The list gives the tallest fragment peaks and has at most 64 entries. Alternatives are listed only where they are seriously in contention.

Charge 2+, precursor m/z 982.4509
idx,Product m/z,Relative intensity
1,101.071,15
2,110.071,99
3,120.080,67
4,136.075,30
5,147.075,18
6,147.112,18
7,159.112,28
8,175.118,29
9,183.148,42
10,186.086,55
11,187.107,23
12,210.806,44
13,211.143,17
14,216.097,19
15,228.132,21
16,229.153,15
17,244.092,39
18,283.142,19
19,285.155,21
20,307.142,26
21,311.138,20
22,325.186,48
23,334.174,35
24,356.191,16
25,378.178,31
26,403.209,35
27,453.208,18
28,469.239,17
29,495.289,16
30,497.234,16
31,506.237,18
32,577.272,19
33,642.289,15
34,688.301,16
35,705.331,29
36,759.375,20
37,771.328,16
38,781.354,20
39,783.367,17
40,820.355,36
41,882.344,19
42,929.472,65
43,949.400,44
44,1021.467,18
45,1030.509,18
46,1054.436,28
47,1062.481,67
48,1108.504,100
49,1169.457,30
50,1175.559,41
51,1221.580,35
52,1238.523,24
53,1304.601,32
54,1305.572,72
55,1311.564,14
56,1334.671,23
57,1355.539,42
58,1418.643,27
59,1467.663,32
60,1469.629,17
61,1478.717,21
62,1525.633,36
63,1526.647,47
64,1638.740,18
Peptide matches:
- SVFYYEILEDQAQAC(+57.02)K (confidence 99%)
Elemental formula: C88H130N20O29S
Error: -8.2 ppm
Share of listed intensity explained: 34%
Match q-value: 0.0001
Termini: one end was not made by the enzyme
Marked peaks: [(101.071, "immonium Q"), (120.080, "immonium F"), (136.075, "immonium Y"), (147.112, "y1"), (159.112, "a2"), (187.107, "b2"), (307.142, "y2"), (334.174, "b3"), (378.178, "y3"), (469.239, "a4"), (497.234, "b4"), (506.237, "y4"), (577.272, "y5"), (642.289, "b5-H2O"), (688.301, "y6-NH3"), (705.331, "y6"), (771.328, "b6-H2O"), (820.355, "y7"), (949.400, "y8"), (1062.481, "y9"), (1175.559, "y10"), (1304.601, "y11"), (1467.663, "y12")]

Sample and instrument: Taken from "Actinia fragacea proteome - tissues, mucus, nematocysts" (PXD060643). The sample was sourced from Actinia fragacea. Protein cleavage by trypsin. Run on Q Exactive HF, fragmented with HCD.